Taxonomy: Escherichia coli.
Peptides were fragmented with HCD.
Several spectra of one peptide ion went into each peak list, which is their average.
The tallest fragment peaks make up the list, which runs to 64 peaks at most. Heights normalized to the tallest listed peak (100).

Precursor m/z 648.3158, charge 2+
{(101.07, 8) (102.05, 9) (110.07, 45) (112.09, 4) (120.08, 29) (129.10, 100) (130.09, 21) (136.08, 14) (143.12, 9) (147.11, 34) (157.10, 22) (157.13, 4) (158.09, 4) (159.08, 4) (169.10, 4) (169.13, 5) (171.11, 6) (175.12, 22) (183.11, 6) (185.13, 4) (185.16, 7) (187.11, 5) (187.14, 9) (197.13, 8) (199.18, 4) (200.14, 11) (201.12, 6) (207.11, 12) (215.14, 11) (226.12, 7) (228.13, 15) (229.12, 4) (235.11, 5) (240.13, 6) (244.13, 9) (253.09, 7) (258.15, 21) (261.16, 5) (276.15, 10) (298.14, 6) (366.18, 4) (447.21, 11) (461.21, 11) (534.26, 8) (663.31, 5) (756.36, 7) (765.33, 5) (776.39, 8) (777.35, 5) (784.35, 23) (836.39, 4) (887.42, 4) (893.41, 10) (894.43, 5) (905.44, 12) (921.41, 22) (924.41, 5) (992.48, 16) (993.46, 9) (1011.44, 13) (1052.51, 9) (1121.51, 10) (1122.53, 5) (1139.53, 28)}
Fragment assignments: y1 +K at 147.11, y2 +E at 276.15, y5 +E[+21.9819]HV at 663.31, y6 +I at 776.39, y7 +E at 905.44, y8 +F at 1052.51, y9 +S at 1139.53, b2 +GV at 157.10, b3 +S at 244.13, b7 at 784.35, b8 +H at 921.41, b8^2+ at 461.21, y1-NH3 at 130.09, y2-H2O at 258.15, y7-H2O at 887.42, y9-H2O at 1121.51, b3-H2O at 226.12, a2 at 129.10, a7 at 756.36, a8 at 893.41, internal VS-H2O at 169.10, internal VS at 187.11, internal VE-CO at 201.12, internal SF-CO at 207.11, internal VE at 229.12, internal SF at 235.11, internal HVE at 366.18, imm E at 102.05, imm H at 110.07, imm F at 120.08
Putative peptide: GVSFEIEHVEK + a sodium ion in place of a proton (+21.982 Da) (site open) [99%]
From protein: Stringent starvation protein A (sspA, P0ACA3) | Location: 33-43